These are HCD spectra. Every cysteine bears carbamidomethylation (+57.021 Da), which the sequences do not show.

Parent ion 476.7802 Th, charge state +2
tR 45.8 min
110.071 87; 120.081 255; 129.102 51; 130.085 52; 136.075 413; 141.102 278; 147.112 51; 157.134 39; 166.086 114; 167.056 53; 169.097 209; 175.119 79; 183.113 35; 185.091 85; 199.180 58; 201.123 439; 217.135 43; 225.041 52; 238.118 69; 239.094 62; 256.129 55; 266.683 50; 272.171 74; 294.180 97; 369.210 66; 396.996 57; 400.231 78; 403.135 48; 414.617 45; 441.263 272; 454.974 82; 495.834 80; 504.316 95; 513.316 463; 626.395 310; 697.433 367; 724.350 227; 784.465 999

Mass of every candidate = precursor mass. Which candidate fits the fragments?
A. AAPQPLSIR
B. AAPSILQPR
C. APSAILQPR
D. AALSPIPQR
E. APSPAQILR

Candidate C, APSAILQPR.

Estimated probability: 99%
Peak labels: y(1)+ (175.119), y(2)+ (272.171), y(3)+ (400.231), y(4)+ (513.316), y(5)+ (626.395), y(6)+ (697.433), y(7)+ (784.465), y(8)++ (441.263), b(2)+ (169.097), b(3)+ (256.129), b(3)-H2O+ (238.118), a(2)+ (141.102), internal-PS (185.091), internal-PSAI (369.210)